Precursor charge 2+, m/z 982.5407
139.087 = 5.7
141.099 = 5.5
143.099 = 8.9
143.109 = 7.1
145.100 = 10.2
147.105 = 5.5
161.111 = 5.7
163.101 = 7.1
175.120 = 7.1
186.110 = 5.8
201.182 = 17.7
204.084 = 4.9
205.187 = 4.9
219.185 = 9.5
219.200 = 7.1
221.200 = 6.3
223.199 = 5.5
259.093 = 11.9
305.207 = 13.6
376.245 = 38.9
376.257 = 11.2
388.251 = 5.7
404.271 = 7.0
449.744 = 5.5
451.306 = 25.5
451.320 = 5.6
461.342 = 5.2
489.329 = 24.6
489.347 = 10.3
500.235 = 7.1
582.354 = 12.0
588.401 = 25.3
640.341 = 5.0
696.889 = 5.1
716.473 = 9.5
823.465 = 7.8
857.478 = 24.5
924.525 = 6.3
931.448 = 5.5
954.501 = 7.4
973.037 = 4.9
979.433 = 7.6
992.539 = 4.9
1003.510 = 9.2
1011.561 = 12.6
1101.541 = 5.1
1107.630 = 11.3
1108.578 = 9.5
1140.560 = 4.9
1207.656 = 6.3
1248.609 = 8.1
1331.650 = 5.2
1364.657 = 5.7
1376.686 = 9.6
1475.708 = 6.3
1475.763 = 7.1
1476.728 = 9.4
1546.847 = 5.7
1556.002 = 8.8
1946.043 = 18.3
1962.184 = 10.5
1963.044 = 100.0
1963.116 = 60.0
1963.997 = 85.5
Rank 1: [+304.2054]-AIVQFEDFQMK[+304.2054]
Probability correct: 99%
Could also be: none in contention
Modified residues: an iTRAQ 8-plex tag on the N-terminus and an iTRAQ 8-plex tag on K11
Elemental formula: C76[13C]14H142N20[15N]2O24S
Calculated mass: 1963.0698 Da
Precursor mass error: -1.5 ppm
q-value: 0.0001
Peaks accounted for: 451.320: y1+ | 582.354: y2+ | 857.478: y4+ | 1101.541: y6+ | 1248.609: y7+ | 1376.686: y8+ | 1475.763: y9+ | 376.245: b1+ | 489.329: b2+ | 588.401: b3+ | 716.473: b4+ | 954.501: y5-H2O+ | 461.342: a2+

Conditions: The sample originates from Arachis hypogaea. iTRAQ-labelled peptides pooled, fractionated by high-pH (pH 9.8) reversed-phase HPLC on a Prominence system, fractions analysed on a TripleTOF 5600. Experimental condition: run type: fraction series; material: shell; extract: high-pH reversed-phase peptide fraction; itraq channels: mixed treatment conditions. The protease here was trypsin. Acquisition was done on TripleTOF 5600.